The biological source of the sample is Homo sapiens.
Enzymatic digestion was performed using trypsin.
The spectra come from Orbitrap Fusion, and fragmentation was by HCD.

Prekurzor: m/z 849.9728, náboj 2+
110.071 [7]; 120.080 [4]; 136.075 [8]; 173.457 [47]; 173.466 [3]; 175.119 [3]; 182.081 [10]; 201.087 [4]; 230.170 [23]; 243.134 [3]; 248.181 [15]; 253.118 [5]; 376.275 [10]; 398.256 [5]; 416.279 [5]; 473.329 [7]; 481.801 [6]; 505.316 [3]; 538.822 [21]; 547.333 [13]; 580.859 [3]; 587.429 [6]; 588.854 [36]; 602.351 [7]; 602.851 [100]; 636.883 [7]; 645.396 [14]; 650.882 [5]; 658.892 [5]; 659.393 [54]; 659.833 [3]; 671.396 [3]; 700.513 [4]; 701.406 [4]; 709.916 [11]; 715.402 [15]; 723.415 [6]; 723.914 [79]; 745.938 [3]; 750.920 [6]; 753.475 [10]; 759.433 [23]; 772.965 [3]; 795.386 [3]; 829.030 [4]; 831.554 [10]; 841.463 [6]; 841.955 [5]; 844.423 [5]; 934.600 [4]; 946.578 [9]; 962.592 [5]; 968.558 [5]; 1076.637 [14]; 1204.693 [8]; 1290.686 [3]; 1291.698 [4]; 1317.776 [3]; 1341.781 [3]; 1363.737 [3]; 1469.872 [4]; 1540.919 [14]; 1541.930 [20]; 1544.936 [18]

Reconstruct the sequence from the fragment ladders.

The precursor is at m/z 849.9728, its charge is 2+, and its neutral mass is 1697.931 Da.

Starting from a proton (1.007), the b series reads from the N-terminus:
b1 587.429: +586.422 = K(+229.16) with the terminal +229.16
b2 700.513: +113.084 = L/I
b3 831.554: +131.041 = M
b4 962.592: +131.038 = M
b5 1076.637: +114.045 = N
b6 1204.693: +128.056 = Q
b7 1317.776: +113.083 = L/I
End of the b ladder to MH+ - H2O: 363.15 = unidentified residues

These steps get as far as (+229.16)-K(+229.16)LMMNQL[363.15], leaving the gaps open. Any L could be I.

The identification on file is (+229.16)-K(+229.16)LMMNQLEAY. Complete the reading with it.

EAY accounts for the 363.15 gap (calc. 363.143).
Its calculated mass is 1697.925 Da, and the precursor gives 1697.931.

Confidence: very strong, 99%
Peaks accounted for: 136.08 is Imm-Y, 182.08 is y1, 201.09 is int(EA), 230.17 is whole tag, 243.13 is int(LE), 253.12 is y2, 538.82 is b5(2+), 587.43 is b1, 602.85 is b6(2+), 650.88 is b7-NH3(2+), 659.39 is b7(2+), 700.51 is b2, 715.40 is b8-NH3(2+), 723.91 is b8(2+), 750.92 is b9-NH3(2+), 759.43 is b9(2+), 831.55 is b3, 841.46 is p-NH3(2+), 934.60 is a4, 962.59 is b4, 1076.64 is b5, 1204.69 is b6, 1317.78 is b7